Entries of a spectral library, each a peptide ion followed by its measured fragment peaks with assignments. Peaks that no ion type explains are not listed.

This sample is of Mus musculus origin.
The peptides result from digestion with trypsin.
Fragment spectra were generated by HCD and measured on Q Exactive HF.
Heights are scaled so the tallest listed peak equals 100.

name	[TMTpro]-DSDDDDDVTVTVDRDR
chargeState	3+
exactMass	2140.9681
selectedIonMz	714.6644
| m/z | I(rel) | assignment |
| --- | --- | --- |
| 175.119 | 100 | y1 |
| 1082.409 | 53 | b7 |
| 305.215 | 50 | tag ion |
| 530.792 | 48 | y9++ |
| 428.238 | 35 | y3-H2O |
| 223.628 | 34 | y3++ |
| 420.242 | 32 | b1 |
| 622.301 | 32 | b3 |
| 852.355 | 27 | b5 |
| 737.328 | 26 | b4 |
| 290.147 | 21 | y2 |
| 967.380 | 21 | b6 |
| 272.136 | 20 | y2-H2O |
| 944.480 | 19 | y8-NH3 |
| 744.365 | 19 | y6-NH3 |
| 481.257 | 19 | y8++ |
| 645.819 | 18 | y11++ |
| 588.305 | 18 | y10++ |
| 158.093 | 16 | y1-NH3 |
| 346.088 | 15 | internal-DDD |
| 392.248 | 15 | a1 |
| 843.431 | 13 | y7-NH3 |
| 544.248 | 11 | y4-NH3 |
//
Probability correct: 99%